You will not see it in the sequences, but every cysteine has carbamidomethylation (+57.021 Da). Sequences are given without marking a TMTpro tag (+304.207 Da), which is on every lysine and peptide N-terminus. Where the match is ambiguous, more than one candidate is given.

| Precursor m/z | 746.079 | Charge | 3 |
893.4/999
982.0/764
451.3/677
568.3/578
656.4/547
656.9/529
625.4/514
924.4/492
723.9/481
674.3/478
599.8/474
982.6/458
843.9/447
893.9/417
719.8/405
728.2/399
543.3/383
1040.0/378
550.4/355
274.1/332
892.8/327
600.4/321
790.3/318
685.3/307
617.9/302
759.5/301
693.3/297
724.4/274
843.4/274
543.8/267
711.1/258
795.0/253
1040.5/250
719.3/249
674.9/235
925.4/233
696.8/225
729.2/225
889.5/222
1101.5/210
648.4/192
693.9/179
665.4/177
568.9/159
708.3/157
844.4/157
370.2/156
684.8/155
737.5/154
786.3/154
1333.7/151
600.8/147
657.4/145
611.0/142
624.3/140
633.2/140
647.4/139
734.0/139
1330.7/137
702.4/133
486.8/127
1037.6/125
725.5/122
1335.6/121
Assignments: 274.1 y2, 648.4 y6, 719.3 y7, 790.3 y8, 1101.5 y11, 624.3 b2, 370.2 b3++, 568.3 b7++, 617.9 b8++, 674.3 b9++, 723.9 b10++, 759.5 b11++, 795.0 b12++, 924.4 b15++, 982.0 b16++, 702.4 y7-NH3, 665.4 y13++ or b9-H2O++, 889.5 y9 or b5-H2O
Interpretation: YRDPALDVLVAASATDVR
Conf.: very high, 99%
Next best: none
Modifications: only the fixed ones
Molecular formula: C92[13C]7H163N25[15N]2O31
Monoisotopic mass: 2235.2184 Da
Explained intensity: 30%
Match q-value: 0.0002
From protein: Uncharacterized protein (KY5_1257, A0A291Q445)
Taxon: Streptomyces formicae
Order taken from the database: Y1-R2, P4-D7, S13-T15, V17-R18

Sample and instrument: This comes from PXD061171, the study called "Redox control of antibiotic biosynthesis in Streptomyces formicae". Origin (species): Streptomyces formicae. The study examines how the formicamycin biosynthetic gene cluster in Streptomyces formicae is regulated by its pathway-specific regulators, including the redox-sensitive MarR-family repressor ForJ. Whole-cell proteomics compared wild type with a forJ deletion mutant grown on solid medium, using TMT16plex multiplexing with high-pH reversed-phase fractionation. Protein cleavage by trypsin. Acquisition details: instrument Orbitrap Eclipse, fragmentation CID. Fragment tolerance: 0.5 m/z.